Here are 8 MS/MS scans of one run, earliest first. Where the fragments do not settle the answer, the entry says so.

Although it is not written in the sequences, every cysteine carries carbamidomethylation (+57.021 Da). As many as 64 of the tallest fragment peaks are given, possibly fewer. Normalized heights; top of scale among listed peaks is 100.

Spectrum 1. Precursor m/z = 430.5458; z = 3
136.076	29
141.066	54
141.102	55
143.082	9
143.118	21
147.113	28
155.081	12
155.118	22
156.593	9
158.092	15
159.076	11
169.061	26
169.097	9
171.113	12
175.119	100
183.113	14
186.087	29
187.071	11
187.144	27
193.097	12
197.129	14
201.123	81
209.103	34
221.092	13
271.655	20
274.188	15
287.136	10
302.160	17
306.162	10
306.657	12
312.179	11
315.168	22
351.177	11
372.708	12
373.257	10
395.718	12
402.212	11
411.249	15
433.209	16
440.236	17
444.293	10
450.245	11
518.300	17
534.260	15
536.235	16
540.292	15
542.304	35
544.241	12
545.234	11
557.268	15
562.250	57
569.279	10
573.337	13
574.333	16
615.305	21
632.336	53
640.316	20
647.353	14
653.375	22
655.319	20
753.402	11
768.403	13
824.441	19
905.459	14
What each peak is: nothing assigned
Matches: no confident match

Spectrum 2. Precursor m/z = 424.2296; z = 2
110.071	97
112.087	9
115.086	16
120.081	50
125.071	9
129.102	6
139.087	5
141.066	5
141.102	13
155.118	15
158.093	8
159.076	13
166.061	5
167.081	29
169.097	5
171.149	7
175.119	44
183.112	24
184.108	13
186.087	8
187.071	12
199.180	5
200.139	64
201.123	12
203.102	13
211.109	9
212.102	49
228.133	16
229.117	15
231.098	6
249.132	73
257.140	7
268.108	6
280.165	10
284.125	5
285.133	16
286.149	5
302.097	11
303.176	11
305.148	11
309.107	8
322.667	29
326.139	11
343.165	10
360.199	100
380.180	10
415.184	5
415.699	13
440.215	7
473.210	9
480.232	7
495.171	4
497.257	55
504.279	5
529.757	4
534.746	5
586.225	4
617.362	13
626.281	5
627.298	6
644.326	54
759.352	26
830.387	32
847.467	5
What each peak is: nothing assigned
Matches: no peptide assigned

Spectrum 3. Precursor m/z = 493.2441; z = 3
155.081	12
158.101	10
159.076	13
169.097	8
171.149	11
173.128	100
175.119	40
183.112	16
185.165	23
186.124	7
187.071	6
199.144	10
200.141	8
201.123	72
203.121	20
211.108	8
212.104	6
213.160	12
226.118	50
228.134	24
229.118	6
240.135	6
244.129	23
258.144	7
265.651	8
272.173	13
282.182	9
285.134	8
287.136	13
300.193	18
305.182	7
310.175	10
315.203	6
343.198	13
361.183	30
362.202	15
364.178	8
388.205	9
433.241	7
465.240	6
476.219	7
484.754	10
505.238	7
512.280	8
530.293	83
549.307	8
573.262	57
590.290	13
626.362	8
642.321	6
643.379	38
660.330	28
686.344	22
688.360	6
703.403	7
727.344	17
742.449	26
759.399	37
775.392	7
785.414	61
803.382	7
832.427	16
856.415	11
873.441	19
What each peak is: nothing assigned
Matches: not identified
Part of the spectrum fits: GSVVLPAGTGK, 2+, precursor 493.29. Ions: b3+ 244.129, y3+ 305.182, b4+ 343.198, y4+ 362.202, y5+ 433.241, y6+ 530.293, y7+ 643.379, y8+ 742.449

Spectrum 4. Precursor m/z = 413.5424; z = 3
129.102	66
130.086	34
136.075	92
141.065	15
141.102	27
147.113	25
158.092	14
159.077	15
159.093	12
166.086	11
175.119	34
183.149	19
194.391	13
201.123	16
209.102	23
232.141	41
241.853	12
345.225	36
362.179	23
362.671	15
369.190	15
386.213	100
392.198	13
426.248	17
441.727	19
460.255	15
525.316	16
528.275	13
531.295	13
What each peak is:
* 232.141 = y2+
* 345.225 = y3+
* 175.119 = y1+
* 441.727 = y8++
* 460.255 = y4+
* 158.092 = y1-NH3+
* 531.295 = y5+
Matches:
1) NEIHVDADIGR (95%)
Chemical formula: C51H83N17O19 | Mass error: +0.2 ppm | Intensity explained: 23% | From protein: Quinolinate synthase (nadA, Q1LJC9)

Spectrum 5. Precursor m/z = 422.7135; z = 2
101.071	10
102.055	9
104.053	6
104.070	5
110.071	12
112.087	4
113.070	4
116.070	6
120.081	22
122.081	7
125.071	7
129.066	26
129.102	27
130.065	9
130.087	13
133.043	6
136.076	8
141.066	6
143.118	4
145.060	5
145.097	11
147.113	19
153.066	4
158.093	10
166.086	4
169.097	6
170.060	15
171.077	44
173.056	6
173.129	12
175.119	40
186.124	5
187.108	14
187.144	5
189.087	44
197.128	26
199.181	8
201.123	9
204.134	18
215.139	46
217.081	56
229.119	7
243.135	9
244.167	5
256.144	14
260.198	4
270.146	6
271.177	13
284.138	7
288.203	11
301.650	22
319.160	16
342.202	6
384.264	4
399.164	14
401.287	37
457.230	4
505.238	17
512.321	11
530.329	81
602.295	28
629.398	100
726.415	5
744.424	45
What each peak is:
* 215.139 = a2+
* 602.295 = y5+
* 129.102 = y1-H2O+
* 301.650 = y5++
* 147.113 = y1+
* 204.134 = y2+
* 505.238 = y4+
* 319.160 = y3+
* 187.108 = y2-NH3+
* 130.087 = y1-NH3+
* 102.055 = a1+
* 243.135 = b2+
* 186.124 = y2-H2O+
Matches:
1) ELPWDGK (90%)
Chemical formula: C39H57N9O12 | Mass error: -0.3 ppm | Intensity explained: 23% | From protein: Acyl-CoA synthetase (AMP-forming)/AMP-acid ligase II (Rmet_1863, Q1LM84)
Apparently also in the isolation window: TDVELLR, 2+, precursor 423.24. Ions: y1+ 175.119, b2+ 217.081, y2+ 288.203, y3+ 401.287, y4+ 530.329, y5+ 629.398, y6+ 744.424

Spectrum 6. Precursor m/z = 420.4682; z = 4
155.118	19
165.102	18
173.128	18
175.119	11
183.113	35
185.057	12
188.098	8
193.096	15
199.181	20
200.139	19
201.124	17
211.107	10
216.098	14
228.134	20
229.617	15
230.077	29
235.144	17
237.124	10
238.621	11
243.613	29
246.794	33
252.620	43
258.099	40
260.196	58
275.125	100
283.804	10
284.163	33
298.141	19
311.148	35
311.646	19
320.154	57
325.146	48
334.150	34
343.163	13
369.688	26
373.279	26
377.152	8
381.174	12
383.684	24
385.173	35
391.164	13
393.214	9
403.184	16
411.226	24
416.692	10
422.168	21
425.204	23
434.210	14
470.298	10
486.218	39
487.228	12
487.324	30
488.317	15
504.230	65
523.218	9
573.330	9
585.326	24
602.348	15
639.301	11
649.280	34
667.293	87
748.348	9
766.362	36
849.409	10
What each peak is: nothing assigned
Matches: unknown

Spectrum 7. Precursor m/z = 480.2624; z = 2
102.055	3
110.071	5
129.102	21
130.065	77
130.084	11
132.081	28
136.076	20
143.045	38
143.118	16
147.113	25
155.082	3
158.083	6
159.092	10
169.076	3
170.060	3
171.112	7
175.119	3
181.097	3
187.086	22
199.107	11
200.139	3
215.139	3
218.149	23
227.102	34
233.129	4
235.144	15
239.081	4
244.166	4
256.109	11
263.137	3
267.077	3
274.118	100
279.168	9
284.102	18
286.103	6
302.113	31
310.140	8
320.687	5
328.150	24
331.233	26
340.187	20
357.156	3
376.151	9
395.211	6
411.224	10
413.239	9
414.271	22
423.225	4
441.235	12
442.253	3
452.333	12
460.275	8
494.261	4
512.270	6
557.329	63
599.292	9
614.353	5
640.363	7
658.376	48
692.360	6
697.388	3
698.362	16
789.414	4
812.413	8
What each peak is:
* 147.113 = y1+
* 414.271 = y4+
* 129.102 = y1-H2O+
* 136.076 = imm. Y
* 143.118 = a2+
* 130.084 = y1-NH3+
* 171.112 = b2+
* 512.270 = y5-NH3+
* 395.211 = y7++
* 692.360 = y6+
* 789.414 = y7+
Matches:
1) GLPYDPGIK (65%)
Apparently also in the isolation window: DWTPEIAK, 2+, precursor 480.24. Ions: y2+ 218.149, b2+ 302.113, y3+ 331.233, y4+ 460.275, y5+ 557.329, y6+ 658.376

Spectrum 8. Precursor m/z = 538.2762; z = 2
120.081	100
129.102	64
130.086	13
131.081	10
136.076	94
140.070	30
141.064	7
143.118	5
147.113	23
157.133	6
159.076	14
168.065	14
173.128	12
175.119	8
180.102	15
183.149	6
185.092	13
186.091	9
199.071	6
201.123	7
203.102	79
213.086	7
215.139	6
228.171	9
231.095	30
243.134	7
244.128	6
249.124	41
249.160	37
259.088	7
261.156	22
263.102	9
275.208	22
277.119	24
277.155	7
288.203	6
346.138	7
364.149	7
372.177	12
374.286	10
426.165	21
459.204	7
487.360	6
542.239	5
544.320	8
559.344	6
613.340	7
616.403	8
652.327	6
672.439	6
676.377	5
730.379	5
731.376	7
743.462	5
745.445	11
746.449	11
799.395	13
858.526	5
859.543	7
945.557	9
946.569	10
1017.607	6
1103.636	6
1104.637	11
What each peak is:
* 120.081 = imm. F
* 136.076 = imm. Y
* 129.102 = y1-H2O+
* 249.160 = a2+
* 147.113 = y1+
* 261.156 = y2+
* 426.165 = int(YFD)
* 130.086 = y1-NH3+
* 799.395 = y6+
* 277.155 = b2+
* 244.128 = y2-NH3+
* 652.327 = y5+
Matches:
1) LYFDYINK (65%)

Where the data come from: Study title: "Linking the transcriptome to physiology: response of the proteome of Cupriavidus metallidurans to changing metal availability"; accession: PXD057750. Organism(s): Cupriavidus metallidurans CH34. Sample conditions: medium: Tris-buffered mineral salt medium with sodium gluconate. Digested with trypsin. Precursors were fragmented using HCD; instrument: Orbitrap Exploris 480.